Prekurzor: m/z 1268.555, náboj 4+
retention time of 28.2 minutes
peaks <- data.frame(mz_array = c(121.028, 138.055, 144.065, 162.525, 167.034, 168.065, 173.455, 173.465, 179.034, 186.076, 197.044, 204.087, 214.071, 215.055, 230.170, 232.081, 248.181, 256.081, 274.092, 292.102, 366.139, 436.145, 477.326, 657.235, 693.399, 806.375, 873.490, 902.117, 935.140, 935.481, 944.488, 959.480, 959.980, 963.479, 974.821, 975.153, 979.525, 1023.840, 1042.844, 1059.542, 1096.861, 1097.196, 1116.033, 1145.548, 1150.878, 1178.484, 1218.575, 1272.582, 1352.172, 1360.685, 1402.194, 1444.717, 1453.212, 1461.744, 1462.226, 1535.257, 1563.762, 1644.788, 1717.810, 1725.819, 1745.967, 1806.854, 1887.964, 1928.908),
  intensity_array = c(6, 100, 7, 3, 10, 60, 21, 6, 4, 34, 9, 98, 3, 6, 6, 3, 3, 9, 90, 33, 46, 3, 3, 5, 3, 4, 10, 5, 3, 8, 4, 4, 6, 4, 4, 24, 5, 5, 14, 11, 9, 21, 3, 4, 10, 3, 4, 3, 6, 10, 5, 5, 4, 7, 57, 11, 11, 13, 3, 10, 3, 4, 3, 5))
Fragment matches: 138.055 ox HexNAc fragment, 144.065 ox HexNAc fragment, 168.065 ox HexNAc-2H2O, 186.076 ox HexNAc-H2O, 204.087 ox HexNAc, 230.170 intact tag, 274.092 ox NeuAc-H2O, 292.102 ox NeuAc, 366.139 ox HexHexNAc, 477.326 y2, 657.235 ox HexHexNAcNeuAc, 693.399 y4, 873.490 y10++, 975.153 Y1+++, 979.525 y12++, 1023.840 Y1+Fuc+++, 1042.844 Y2+++, 1059.542 y13++, 1096.861 Y3+++, 1097.196 Y3+++ 13C, 1150.878 Y4+++, 1360.685 Y0++, 1462.226 Y1++, 1535.257 Y1+Fuc++, 1563.762 Y2++, 1644.788 Y3++, 1725.819 Y4++, 1745.967 y10, 1806.854 Y5++
Peptide call: [TMT6plex]-N[Glycan:HexNAc4Hex5Fuc1NeuAc2]GSDC[Carbamidomethyl]PDK[TMT6plex]FC[Carbamidomethyl]LFQSETK[TMT6plex]
Certainty: good, 90%
Modified residues: a TMT 6/10/11-plex tag on the N-terminus, an N-glycan of composition HexNAc4Hex5Fuc1NeuAc2 on N1, carbamidomethylation on C5, a TMT 6/10/11-plex tag on K8, carbamidomethylation on C10 and a TMT 6/10/11-plex tag on K17
Theoretical neutral mass: 5070.1858 Da
Intensity explained: 80%
Protein's organism: Homo sapiens
Neutral mass: 5070.191 Da
Order taken from the database: N1-D4, P6-D7, K8-Q13, S14-E15, T16-K17

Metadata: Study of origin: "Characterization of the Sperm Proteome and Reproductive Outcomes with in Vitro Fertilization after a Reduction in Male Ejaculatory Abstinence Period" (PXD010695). Derived from Homo sapiens. Conditions of this sample: material: sperm from semen; clinical group: normal. The enzyme used for digestion was trypsin. Spectra were recorded on Orbitrap Fusion using HCD fragmentation.